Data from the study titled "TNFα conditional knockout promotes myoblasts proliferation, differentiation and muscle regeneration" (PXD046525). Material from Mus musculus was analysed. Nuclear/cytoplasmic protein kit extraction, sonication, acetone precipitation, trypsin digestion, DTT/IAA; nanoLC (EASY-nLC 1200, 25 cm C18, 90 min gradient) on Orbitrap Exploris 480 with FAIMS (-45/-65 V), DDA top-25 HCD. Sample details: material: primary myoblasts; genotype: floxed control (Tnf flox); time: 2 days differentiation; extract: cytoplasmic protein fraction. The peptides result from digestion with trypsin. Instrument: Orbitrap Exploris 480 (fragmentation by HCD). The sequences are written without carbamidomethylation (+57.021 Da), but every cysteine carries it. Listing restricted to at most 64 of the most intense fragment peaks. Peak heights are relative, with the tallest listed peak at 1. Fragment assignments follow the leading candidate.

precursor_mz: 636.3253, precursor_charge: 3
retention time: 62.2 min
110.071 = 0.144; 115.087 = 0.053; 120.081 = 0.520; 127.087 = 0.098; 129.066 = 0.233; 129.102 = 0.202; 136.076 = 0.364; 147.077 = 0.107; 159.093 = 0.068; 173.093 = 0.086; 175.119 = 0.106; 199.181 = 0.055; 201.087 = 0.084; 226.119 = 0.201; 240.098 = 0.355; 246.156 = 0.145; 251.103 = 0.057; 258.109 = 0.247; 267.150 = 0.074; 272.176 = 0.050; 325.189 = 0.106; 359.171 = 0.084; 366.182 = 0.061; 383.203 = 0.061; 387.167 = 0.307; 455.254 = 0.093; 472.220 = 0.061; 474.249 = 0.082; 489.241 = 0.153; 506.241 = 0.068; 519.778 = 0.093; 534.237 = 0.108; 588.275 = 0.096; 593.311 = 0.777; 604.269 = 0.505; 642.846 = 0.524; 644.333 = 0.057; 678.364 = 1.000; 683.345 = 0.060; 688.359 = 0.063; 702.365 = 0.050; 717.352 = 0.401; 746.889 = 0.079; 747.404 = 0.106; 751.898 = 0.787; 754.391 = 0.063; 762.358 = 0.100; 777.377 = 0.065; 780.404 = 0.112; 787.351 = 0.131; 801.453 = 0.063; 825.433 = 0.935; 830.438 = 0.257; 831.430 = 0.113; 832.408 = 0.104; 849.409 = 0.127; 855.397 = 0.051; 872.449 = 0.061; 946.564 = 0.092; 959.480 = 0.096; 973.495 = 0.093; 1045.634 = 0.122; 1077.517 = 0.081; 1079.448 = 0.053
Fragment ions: 120.081 [immonium F], 129.066 [int. GA], 175.119 [y1], 226.119 [int. PQ], 240.098 [b2-H2O], 246.156 [y2], 258.109 [b2], 366.182 [int. FFA], 383.203 [y4-NH3], 387.167 [b3-H2O], 455.254 [y9²⁺], 519.778 [y10²⁺], 534.237 [b4-H2O], 593.311 [y11²⁺], 642.846 [y12²⁺], 678.364 [y13²⁺], 751.898 [y14²⁺], 825.433 [y15²⁺]
Leading candidate: EQFFAVFERPQGAPGAR
Conf.: almost certain, 99%
Other candidates: none found
Mods: none; Formula: C87H127N25O24; Theoretical neutral mass: 1905.9486 Da; Precursor error: +2.9 ppm; Intensity explained: 56%; Backbone bonds with an ion: 9 of 16; Observed mass: 1905.954 Da; Residues the ladder does not order: E1-Q2, R9-G15
Another precursor seems to contribute: AEDGSVIDYELIDQDAR, 3+, precursor 636.97. Ions: 201.087 [b2], 489.241 [y4], 604.269 [y5], 717.352 [y6], 787.351 [b8], 830.438 [y7], 959.480 [y8], 1079.448 [b10]